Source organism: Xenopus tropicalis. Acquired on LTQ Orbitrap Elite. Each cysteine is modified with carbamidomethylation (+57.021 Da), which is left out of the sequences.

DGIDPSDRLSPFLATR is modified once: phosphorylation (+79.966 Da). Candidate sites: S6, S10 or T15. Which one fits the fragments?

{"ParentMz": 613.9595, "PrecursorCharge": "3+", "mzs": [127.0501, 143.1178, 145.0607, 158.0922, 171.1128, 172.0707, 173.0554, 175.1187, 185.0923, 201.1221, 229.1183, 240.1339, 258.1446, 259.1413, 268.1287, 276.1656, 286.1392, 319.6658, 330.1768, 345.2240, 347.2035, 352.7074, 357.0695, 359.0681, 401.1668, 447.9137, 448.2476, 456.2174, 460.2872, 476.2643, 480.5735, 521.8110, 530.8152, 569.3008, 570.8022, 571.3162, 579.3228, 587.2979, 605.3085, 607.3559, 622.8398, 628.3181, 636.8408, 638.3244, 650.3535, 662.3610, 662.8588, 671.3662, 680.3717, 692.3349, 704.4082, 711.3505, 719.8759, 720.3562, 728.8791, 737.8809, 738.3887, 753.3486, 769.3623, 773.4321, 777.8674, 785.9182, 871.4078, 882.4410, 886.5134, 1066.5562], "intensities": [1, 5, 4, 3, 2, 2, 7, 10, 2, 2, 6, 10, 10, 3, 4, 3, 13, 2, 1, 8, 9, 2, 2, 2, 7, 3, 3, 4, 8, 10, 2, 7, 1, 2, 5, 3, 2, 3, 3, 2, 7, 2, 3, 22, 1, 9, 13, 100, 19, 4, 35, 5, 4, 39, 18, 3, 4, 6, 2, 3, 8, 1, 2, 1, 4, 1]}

The peptide is DGIDPSDRLS[Phospho]PFLATR; the site is S10. Evidence: y9 2+ at 570.8022, y10 2+ at 628.3181 and y7 at 871.4078. Fits S10. Does not fit S6. With the modification on S10 there is a fit to y3 at 347.2035, y4 at 460.2872 and y6 at 704.4082; with it on T15 there is not.

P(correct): 99%
Assigned peaks: y12-H3PO4 2+ = 671.3662 | y12 2+ = 720.3562 | y6 = 704.4082 | y13-H3PO4 2+ = 728.8791 | b3 = 286.1392 | y1 = 175.1187 | a3 = 258.1446 | y3 = 347.2035 | y4 = 460.2872 | y13 2+ = 777.8674 | b2 = 173.0554 | y11-H3PO4 2+ = 622.8398 | y9-H3PO4 2+ = 521.8110 | b4 = 401.1668 | internal ID = 229.1183 | internal GI-CO = 143.1178 | y12-H2O 2+ = 711.3505 | y9 2+ = 570.8022 | internal PSDR = 456.2174 | b3-H2O = 268.1287 | y8-H3PO4 = 886.5134 | a2 = 145.0607 | y7-H3PO4 = 773.4321 | y2 = 276.1656 | y2-NH3 = 259.1413 | y1-NH3 = 158.0922 | internal PS = 185.0923 | internal GI = 171.1128 | y5 = 607.3559 | y13-NH3 2+ = 769.3623 | y6 2+ = 352.7074 | internal PSDRL = 569.3008 | y10-H3PO4 2+ = 579.3228 | internal ID-CO = 201.1221 | y7 = 871.4078 | y10 2+ = 628.3181 | y3-NH3 = 330.1768